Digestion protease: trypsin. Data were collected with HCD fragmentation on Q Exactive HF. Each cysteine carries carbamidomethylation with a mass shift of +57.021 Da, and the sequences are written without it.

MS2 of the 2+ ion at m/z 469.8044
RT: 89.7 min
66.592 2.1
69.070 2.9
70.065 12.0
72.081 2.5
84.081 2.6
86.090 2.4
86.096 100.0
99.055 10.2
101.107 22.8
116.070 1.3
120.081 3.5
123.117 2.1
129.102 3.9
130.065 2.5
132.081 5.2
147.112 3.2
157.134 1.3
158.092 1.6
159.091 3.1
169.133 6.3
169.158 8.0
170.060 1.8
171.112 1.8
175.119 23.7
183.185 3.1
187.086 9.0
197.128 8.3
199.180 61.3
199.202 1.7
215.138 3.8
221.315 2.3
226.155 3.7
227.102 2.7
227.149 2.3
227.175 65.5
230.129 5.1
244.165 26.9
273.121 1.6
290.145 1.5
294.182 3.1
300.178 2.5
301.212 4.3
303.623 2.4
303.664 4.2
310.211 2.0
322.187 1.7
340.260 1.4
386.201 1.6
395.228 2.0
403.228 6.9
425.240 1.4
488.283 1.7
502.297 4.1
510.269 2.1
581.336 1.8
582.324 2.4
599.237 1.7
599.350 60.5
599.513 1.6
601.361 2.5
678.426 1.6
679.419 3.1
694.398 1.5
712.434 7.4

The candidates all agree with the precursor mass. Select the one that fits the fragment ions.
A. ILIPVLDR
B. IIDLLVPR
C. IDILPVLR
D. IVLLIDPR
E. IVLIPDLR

A: ILIPVLDR.

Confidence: 99%
Assignments:
175.119	y1
290.145	y2
403.228	y3
502.297	y4
599.350	y5
300.178	y5++
712.434	y6
227.175	b2
340.260	b3
158.092	y1-NH3
273.121	y2-NH3
386.201	y3-NH3
581.336	y5-H2O
582.324	y5-NH3
199.180	a2
169.133	PV-CO internal
197.128	PV internal
310.211	IPV internal
425.240	PVLD internal
70.065	Imm-P
72.081	Imm-V
86.096	Imm-L/I